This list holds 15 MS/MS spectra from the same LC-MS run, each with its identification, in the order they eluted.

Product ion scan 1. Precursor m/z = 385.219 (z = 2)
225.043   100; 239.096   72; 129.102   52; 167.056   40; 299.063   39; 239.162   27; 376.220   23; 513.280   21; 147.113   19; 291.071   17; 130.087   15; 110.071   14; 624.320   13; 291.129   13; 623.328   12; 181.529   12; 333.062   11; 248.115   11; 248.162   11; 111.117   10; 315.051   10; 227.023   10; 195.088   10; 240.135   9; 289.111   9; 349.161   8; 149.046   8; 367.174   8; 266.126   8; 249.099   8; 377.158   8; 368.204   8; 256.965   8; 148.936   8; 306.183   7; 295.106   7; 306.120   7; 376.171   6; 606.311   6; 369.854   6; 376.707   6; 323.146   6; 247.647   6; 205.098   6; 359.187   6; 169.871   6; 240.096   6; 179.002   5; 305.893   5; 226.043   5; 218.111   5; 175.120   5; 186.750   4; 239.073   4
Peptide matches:
1. KQHGATK, 95%
Molecular formula: C32H56N12O10
Explained intensity: 27%
What each peak is:
129.102 → y_1-H2O
376.220 → y_4
513.280 → y_5
147.113 → y_1
130.087 → y_1-NH3
110.071 → imm(H)
623.328 → b_6
248.162 → y_2
240.135 → b_2-NH3
367.174 → internal HGAT
266.126 → internal HGA
376.707 → prec-NH3++
323.146 → internal QHG

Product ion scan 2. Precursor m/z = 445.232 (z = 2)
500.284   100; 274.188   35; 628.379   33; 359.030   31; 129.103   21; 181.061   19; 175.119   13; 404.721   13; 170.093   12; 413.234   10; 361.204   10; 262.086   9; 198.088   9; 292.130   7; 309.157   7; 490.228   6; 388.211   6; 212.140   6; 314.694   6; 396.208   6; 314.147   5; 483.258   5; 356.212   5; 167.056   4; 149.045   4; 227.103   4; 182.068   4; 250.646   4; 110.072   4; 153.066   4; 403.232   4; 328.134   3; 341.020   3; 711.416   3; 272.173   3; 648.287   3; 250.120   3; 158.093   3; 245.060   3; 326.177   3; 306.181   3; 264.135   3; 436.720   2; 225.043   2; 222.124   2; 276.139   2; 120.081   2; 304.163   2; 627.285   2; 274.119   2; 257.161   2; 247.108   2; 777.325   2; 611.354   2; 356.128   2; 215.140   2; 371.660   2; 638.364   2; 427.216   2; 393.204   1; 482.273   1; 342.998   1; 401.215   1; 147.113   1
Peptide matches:
1. NM(+15.99)KPEVR, 99%
Molecular formula: C36H64N12O12S
Explained intensity: 55%
Organism: Drosophila melanogaster
What each peak is:
500.284 → y_4
274.188 → y_2
628.379 → y_5
175.119 → y_1
413.234 → prec-CH4SO++
262.086 → b_2
198.088 → b_2-CH4SO
388.211 → y_6++
314.694 → y_5++
483.258 → y_4-NH3
356.212 → y_6-CH4SO++
227.103 → internal PE
250.646 → y_4++
403.232 → y_3
711.416 → y_6-CH4SO
158.093 → y_1-NH3
245.060 → b_2-NH3
306.181 → y_5-NH3++
436.720 → prec-NH3++
276.139 → internal M(+15.99)K
257.161 → y_2-NH3
611.354 → y_5-NH3
482.273 → y_4-H2O

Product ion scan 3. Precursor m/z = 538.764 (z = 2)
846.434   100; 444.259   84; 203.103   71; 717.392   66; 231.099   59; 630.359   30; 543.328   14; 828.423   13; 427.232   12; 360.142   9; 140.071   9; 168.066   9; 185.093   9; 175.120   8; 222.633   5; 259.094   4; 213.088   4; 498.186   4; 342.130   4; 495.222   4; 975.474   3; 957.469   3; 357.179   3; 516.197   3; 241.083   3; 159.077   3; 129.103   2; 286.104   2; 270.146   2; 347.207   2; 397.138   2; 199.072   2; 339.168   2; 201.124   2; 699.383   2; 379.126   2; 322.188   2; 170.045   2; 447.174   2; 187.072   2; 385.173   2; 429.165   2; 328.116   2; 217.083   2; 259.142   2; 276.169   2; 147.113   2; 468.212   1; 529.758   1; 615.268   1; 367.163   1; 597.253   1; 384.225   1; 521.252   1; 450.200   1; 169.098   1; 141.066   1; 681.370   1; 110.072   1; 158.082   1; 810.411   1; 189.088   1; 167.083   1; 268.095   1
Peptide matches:
1. TEESSVPATR, 99%
Molecular formula: C43H73N13O19
Explained intensity: 86%
Organism: Drosophila melanogaster
What each peak is:
846.434 → y_8
444.259 → y_4
203.103 → a_2
717.392 → y_7
231.099 → b_2
630.359 → y_6
543.328 → y_5
828.423 → y_8-H2O
427.232 → y_4-NH3
360.142 → b_3
175.120 → y_1
259.094 → internal EE
213.088 → b_2-H2O
342.130 → b_3-H2O
975.474 → y_9
957.469 → y_9-H2O
516.197 → b_5-H2O
241.083 → internal EE-H2O
270.146 → internal PAT
347.207 → y_3
199.072 → internal ES-H2O
699.383 → y_7-H2O
447.174 → b_4
429.165 → b_4-H2O
217.083 → internal ES
259.142 → y_2-NH3
276.169 → y_2
529.758 → prec-H2O++
615.268 → b_6-H2O
169.098 → internal PA
189.088 → internal ES-CO

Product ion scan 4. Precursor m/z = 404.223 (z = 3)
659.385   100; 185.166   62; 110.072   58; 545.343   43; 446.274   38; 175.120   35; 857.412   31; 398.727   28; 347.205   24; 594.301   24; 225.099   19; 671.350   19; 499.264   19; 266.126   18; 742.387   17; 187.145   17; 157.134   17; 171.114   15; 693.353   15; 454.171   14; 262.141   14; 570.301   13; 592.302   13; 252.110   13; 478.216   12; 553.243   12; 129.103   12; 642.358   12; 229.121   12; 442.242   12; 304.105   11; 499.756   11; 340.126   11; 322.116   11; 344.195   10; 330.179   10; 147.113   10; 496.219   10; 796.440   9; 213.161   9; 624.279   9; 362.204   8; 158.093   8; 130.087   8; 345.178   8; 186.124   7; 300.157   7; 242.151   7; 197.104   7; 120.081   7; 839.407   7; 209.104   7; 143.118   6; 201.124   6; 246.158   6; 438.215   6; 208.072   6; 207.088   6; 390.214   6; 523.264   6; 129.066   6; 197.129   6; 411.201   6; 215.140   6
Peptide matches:
1. LVDSHNVVTAR, 99%
Molecular formula: C51H87N17O17
Explained intensity: 56%
What each peak is:
659.385 → y_6
185.166 → a_2
110.072 → imm(H)
545.343 → y_5
446.274 → y_4
175.120 → y_1
398.727 → y_7++
347.205 → y_3
225.099 → internal SH
454.171 → internal DSHN
252.110 → internal HN
642.358 → y_6-NH3
442.242 → y_8++
499.756 → y_9++
340.126 → internal DSH
322.116 → internal DSH-H2O
330.179 → y_3-NH3
796.440 → y_7
213.161 → b_2
158.093 → y_1-NH3
197.104 → internal SH-CO
201.124 → internal VT
246.158 → y_2
207.088 → internal SH-H2O
390.214 → y_7-NH3++

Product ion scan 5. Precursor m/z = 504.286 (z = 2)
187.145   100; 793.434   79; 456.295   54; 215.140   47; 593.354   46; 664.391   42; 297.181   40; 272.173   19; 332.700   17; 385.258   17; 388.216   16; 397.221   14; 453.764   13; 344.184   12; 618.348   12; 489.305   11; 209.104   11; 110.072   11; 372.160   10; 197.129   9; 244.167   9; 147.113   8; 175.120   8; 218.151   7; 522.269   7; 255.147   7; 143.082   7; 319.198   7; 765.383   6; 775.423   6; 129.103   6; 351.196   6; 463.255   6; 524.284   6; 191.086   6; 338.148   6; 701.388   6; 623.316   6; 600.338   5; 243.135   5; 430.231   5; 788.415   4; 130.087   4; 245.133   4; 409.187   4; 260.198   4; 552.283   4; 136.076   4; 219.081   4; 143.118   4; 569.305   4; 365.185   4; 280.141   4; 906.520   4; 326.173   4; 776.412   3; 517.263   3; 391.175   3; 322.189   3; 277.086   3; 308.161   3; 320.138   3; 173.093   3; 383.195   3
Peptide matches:
1. TLEAHALPR, 99%
Molecular formula: C44H74N14O13
Explained intensity: 78%
Organism: Drosophila melanogaster
What each peak is:
187.145 → a_2
793.434 → y_7
456.295 → y_4
215.140 → b_2
593.354 → y_5
664.391 → y_6
297.181 → y_5++
272.173 → y_2
332.700 → y_6++
385.258 → y_3
388.216 → y_7-H2O++
397.221 → y_7++
453.764 → y_8++
344.184 → b_3
209.104 → internal AH
110.072 → imm(H)
197.129 → b_2-H2O
175.120 → y_1
255.147 → y_2-NH3
775.423 → y_7-H2O
524.284 → a_5
338.148 → internal EAH
623.316 → b_6
243.135 → internal LE
409.187 → internal EAHA
552.283 → b_5
280.141 → internal AHA
906.520 → y_8
326.173 → b_3-H2O
776.412 → y_7-NH3
322.189 → internal HAL
320.138 → internal EAH-H2O

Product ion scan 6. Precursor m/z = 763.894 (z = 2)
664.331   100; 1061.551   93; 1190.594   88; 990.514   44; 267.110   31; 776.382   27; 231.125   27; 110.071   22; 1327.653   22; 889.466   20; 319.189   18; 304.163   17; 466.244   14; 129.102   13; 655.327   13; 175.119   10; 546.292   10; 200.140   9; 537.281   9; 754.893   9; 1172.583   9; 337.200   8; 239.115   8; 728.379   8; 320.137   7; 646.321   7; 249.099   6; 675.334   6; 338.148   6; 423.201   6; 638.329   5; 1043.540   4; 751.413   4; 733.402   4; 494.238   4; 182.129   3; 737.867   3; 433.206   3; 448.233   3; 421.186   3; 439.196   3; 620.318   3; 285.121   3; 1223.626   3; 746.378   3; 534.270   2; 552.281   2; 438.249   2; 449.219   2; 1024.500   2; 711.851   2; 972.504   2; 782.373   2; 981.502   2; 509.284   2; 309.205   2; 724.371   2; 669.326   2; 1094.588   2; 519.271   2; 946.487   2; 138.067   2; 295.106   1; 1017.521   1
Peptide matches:
1. AKHEATITELEER, 99%
Molecular formula: C64H107N19O24
Explained intensity: 88%
Organism: Drosophila melanogaster
What each peak is:
664.331 → y_11++
1061.551 → y_9
1190.594 → y_10
990.514 → y_8
267.110 → internal HE
776.382 → y_6
110.071 → imm(H)
1327.653 → y_11
889.466 → y_7
319.189 → b_3-H2O
304.163 → y_2
466.244 → b_4
655.327 → y_11-H2O++
175.119 → y_1
546.292 → y_4
200.140 → b_2
537.281 → b_5
754.893 → prec-H2O++
1172.583 → y_10-H2O
337.200 → b_3
239.115 → internal HE-CO
728.379 → y_12++
320.137 → internal HEA-H2O
249.099 → internal HE-H2O
675.334 → y_5
338.148 → internal HEA
638.329 → b_6
1043.540 → y_9-H2O
751.413 → b_7
733.402 → b_7-H2O
182.129 → b_2-H2O
433.206 → y_3
448.233 → b_4-H2O
439.196 → internal HEAT
620.318 → b_6-H2O
1223.626 → b_11
438.249 → a_4
449.219 → b_4-NH3
972.504 → y_8-H2O
981.502 → b_9
509.284 → a_5
309.205 → a_3
1094.588 → b_10
519.271 → b_5-H2O

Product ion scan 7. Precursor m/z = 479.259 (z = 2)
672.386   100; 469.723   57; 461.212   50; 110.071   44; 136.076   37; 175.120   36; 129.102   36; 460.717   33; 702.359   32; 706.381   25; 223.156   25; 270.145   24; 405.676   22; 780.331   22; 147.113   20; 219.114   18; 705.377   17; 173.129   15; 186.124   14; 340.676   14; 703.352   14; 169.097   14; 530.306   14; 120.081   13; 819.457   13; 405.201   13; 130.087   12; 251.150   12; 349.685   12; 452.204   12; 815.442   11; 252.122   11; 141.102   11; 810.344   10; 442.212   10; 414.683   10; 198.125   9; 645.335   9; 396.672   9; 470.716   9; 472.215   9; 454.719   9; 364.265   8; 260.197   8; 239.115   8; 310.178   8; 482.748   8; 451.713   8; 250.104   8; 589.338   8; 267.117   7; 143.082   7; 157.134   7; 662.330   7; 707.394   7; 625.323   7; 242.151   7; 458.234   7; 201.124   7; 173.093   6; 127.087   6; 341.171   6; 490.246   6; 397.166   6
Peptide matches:
1. AALGDLQNR, 90%
Molecular formula: C39H68N14O14
Explained intensity: 11%
What each peak is:
175.120 → y_1
702.359 → y_6
530.306 → y_4
815.442 → y_7
645.335 → y_5
143.082 → b_2

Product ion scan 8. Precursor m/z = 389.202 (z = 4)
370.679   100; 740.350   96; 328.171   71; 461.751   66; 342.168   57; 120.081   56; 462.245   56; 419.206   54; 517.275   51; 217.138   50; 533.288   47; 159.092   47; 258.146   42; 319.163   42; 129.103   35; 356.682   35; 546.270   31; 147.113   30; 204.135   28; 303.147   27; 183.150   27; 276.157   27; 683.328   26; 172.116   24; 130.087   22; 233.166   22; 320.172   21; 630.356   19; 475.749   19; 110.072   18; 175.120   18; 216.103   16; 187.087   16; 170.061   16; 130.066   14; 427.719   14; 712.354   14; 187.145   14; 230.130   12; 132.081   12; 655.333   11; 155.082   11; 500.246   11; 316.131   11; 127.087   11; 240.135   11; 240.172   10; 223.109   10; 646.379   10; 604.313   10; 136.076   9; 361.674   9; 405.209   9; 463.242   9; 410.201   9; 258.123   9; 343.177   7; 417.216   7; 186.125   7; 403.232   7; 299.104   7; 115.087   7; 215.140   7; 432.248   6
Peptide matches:
1. YRPEHGPIAAWEK, 99%
Molecular formula: C72H104N20O19
Explained intensity: 48%
Organism: Drosophila melanogaster
What each peak is:
370.679 → b_6++
740.350 → b_6
342.168 → b_5++
419.206 → b_7++
159.092 → imm(W)
258.146 → y_2-H2O
129.103 → y_1-H2O
546.270 → b_4
147.113 → y_1
303.147 → b_2-NH3
276.157 → y_2
683.328 → b_5
130.087 → y_1-NH3
320.172 → b_2
475.749 → b_8++
110.072 → imm(H)
712.354 → a_6
230.130 → internal AW-CO
655.333 → a_5
155.082 → internal GP
316.131 → internal WE
127.087 → internal GP-CO
223.109 → y_3-NH3++
604.313 → y_5
136.076 → imm(Y)
361.674 → b_6-H2O++
410.201 → b_7-H2O++
258.123 → internal AW

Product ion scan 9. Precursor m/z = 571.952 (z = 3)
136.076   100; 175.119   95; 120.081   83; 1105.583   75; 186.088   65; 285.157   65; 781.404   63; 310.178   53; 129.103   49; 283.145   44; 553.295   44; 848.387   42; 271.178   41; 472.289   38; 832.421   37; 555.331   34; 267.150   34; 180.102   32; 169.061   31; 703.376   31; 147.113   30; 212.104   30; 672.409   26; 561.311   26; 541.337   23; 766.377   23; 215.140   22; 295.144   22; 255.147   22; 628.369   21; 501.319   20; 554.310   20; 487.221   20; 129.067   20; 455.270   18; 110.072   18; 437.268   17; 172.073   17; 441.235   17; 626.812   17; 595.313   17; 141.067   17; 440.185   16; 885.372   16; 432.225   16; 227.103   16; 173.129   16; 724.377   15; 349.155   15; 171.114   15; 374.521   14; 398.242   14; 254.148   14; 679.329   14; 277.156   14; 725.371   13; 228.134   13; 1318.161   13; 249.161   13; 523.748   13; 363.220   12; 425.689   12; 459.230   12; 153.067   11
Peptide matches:
1. GQYLM(+15.99)PNIGYGSNKR, 99%
Molecular formula: C74H116N22O23S
Explained intensity: 33%
What each peak is:
136.076 → imm(Y)
175.119 → y_1
1105.583 → y_10
186.088 → b_2
285.157 → internal NIG
781.404 → y_7
553.295 → y_10++
169.061 → b_2-NH3
561.311 → y_5
626.812 → y_11++
724.377 → y_6
349.155 → b_3

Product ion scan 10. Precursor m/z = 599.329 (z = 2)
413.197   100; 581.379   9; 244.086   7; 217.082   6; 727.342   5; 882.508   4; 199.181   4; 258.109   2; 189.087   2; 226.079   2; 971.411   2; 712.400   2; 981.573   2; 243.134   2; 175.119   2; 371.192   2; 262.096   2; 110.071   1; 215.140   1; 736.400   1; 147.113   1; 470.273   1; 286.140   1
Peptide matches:
1. SEVGLELSHVK, 90%
Molecular formula: C52H88N14O18
Explained intensity: 12%
Organism: Drosophila melanogaster
What each peak is:
217.082 → b_2
882.508 → y_8
189.087 → a_2
712.400 → y_6
981.573 → y_9
110.071 → imm(H)
147.113 → y_1
470.273 → y_4

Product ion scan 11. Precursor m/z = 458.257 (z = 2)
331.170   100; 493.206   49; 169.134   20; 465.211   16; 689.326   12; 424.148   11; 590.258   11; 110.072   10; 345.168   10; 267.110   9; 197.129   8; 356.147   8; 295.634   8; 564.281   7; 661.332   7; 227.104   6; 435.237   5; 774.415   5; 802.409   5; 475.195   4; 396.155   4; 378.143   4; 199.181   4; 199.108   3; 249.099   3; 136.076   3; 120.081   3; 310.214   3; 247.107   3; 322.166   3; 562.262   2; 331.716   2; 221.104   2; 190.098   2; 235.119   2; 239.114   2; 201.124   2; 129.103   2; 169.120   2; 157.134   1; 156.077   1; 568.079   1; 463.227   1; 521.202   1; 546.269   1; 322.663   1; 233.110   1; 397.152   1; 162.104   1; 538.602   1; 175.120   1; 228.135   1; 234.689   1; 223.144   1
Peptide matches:
1. IIVDWNR, 90%
Molecular formula: C42H66N12O11
Explained intensity: 13%
What each peak is:
689.326 → y_5
590.258 → y_4
345.168 → y_5++
295.634 → y_4++
802.409 → y_6
199.181 → a_2

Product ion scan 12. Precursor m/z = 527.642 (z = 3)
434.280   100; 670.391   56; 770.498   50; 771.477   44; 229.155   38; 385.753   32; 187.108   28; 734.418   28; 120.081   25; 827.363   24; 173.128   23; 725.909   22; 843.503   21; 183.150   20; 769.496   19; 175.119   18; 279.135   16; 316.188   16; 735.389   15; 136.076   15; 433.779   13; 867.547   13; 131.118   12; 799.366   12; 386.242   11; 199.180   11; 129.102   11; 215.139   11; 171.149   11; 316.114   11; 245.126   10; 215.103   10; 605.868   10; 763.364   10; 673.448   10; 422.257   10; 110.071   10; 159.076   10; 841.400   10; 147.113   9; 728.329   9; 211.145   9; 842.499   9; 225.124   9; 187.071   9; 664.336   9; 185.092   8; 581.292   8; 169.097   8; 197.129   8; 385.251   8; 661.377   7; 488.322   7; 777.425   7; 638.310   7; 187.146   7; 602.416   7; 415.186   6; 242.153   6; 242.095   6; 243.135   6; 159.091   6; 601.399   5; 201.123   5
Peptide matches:
1. LQENVRPTLELLR, 90%
Molecular formula: C69H121N21O21
Explained intensity: 15%
What each peak is:
670.391 → y_11++
734.418 → y_12++
725.909 → y_12-NH3++
175.119 → y_1
605.868 → y_10++
225.124 → b_2-NH3
242.153 → b_2

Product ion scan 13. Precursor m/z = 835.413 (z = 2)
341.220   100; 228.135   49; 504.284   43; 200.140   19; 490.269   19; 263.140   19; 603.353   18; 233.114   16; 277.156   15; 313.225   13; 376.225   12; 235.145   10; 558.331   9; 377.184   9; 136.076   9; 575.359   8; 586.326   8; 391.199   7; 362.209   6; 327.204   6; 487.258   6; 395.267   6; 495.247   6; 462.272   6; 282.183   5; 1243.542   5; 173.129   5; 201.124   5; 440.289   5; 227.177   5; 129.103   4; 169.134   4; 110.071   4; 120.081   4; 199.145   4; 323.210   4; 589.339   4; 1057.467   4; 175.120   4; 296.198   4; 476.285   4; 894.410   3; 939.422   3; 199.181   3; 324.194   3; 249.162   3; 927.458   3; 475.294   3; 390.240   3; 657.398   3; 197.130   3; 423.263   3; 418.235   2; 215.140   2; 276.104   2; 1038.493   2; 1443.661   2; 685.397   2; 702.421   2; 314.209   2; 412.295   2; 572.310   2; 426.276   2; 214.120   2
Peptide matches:
1. LLSLGEYSGNAGDAFR, 90%
Molecular formula: C73H112N20O25
Explained intensity: 8%
What each peak is:
136.076 → imm(Y)
1243.542 → y_12
227.177 → b_2
120.081 → imm(F)
1057.467 → y_10
175.120 → y_1
296.198 → b_3-H2O
894.410 → y_9
199.181 → a_2
1443.661 → y_14
314.209 → b_3

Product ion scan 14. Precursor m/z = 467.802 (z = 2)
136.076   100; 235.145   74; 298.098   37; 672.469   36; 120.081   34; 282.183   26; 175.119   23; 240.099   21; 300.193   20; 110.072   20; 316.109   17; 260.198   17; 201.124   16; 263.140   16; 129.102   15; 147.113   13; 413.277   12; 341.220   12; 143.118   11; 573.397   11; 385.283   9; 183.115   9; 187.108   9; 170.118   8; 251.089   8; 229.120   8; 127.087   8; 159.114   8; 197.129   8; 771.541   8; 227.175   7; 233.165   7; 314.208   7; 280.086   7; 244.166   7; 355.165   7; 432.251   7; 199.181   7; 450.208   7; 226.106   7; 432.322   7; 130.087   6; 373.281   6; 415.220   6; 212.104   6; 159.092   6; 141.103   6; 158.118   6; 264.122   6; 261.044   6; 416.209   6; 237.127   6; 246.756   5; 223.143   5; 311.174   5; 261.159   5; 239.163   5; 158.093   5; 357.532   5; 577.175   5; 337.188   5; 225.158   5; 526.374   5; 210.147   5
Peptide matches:
1. YVVSLIIK, 99%
Molecular formula: C46H79N9O11
Explained intensity: 45%
Organism: Drosophila melanogaster
What each peak is:
136.076 → imm(Y)
235.145 → a_2
672.469 → y_6
282.183 → internal VSL-H2O
300.193 → internal VSL
260.198 → y_2
263.140 → b_2
129.102 → y_1-H2O
147.113 → y_1
413.277 → internal VSLI
573.397 → y_5
771.541 → y_7
314.208 → internal SLI
130.087 → y_1-NH3
373.281 → y_3

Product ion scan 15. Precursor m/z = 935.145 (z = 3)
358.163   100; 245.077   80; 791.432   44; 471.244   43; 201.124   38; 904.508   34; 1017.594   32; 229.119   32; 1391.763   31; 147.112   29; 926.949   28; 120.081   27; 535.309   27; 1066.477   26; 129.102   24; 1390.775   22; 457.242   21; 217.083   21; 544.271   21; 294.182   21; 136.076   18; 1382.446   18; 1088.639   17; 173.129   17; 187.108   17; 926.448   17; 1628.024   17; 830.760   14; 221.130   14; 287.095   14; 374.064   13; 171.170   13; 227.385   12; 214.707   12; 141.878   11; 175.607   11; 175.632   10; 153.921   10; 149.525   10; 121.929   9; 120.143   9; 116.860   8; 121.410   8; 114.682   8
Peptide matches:
1. DELIVEGNDIESVSGSAALIQQSTTVK, 90%
Molecular formula: C118H199N31O47
Explained intensity: 59%
Organism: Drosophila melanogaster
What each peak is:
358.163 → b_3
245.077 → b_2
791.432 → y_7
471.244 → b_4
201.124 → internal TV
904.508 → y_8
1017.594 → y_9
229.119 → internal VE
147.112 → y_1
535.309 → y_5
129.102 → y_1-H2O
1390.775 → y_14
457.242 → internal IQQS
217.083 → a_2
1088.639 → y_10
173.129 → internal TV-CO
187.108 → internal SV

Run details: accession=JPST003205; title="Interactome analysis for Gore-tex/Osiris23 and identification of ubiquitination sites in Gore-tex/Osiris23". This sample is of Drosophila melanogaster origin. Conditions of this sample: strain: Schneider 2 (S2) cells; material: cultured cells; medium: Sf-900II serum-free medium. The proteins had been digested by trypsin.